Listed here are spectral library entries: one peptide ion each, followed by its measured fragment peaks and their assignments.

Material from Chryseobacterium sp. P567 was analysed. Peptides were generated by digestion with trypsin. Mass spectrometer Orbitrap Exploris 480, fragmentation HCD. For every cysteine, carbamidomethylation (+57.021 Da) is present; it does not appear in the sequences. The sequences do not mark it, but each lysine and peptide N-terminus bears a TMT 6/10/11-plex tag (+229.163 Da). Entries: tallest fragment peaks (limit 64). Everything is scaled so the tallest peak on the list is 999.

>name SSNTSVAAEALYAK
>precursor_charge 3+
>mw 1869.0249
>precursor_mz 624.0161
Product m/z        Int.         ion
    110.071          92
    115.087          49  int. AA-CO
    120.081          38
    136.076         225  immonium Y
    143.081         130     int. AA
    143.118          46
    157.133          48
    173.092          50  int. AE-CO
    183.149          54
    201.087         216     int. AE
    202.078         196
    230.170         352   whole tag
    242.077          49
    249.160          44
    272.124         170    int. AAE
    322.664          40
    327.166         141
    335.672         197
    344.677         178
    353.682          75
    355.162         134
    359.213          39
    376.276         808          y1
    384.188         140
    394.211         532
    403.216         309
    412.183         327
    429.730          51
    438.735         757
    447.313         892          y2
    474.253         279
    502.261          55
    502.763         190
    507.317         165
    518.273          48          b3
    538.775          58
    553.287          85
    567.285         183
    599.656          44
    601.311          40      b4-H2O
    603.659          57
    609.661          88
    610.376         999          y3
    619.325         102          b4
    621.359         237
    688.345         345      b5-H2O
    705.373          38
    706.356         427          b5
    722.406         342
    723.465         307          y4
    777.429          68       y13²⁺
    787.414          75      b6-H2O
    794.496         160          y5
    805.424         436          b6
    835.494          47
    876.461         351          b7
    892.511         180
    917.029          49
    923.544          66          y6
    947.498         156          b8
   1038.468          48
   1076.539         130          b9
   1089.658          62
   1147.577         136         b10
Probability: 0.99

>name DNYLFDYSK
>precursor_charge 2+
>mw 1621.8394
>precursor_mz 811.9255
Product m/z        Int.         ion
    110.071          22
    110.833          46
    120.080          43  immonium F
    136.076          73  immonium Y
    162.860          27
    173.149          49
    175.156          54
    176.160          57
    186.153          29
    188.159          74
    202.077         114
    229.167          25
    230.170         904   whole tag
    247.197          45
    248.180          50
    250.119          25
    255.145          23
    273.212          77
    276.134          29
    313.243          25
    345.197         439          b1
    362.224          38
    376.276         318          y1
    431.245         115          a2
    459.240         402          b2
    463.307         308          y2
    585.356          24
    594.308         448          a3
    599.369          24
    608.364          23      y3-H2O
    622.303         579          b3
    626.370         902          y3
    707.392         168          a4
    724.368          24      y4-NH3
    731.341          27
    735.386         552          b4
    741.397         365          y4
    768.387          29
    794.404          21
    802.920         112  prec-H2O²⁺
    803.413         245  prec-NH3²⁺
    854.460          71          a5
    882.454         220          b5
    888.465         510          y5
    899.480          26
    925.502          23
    980.456          56      b6-NH3
    997.481         999          b6
   1001.548         293          y6
   1132.548          52          a7
   1160.545         176          b7
   1164.610         125          y7
   1247.577          91          b8
   1261.628          31      y8-NH3
   1265.585          85
   1278.656         171          y8
   1393.682         127
   1446.706          21
   1447.699          67
   1448.700          76
   1450.708          61
   1464.717         225
   1465.720         577
   1468.728         297
Probability: 0.99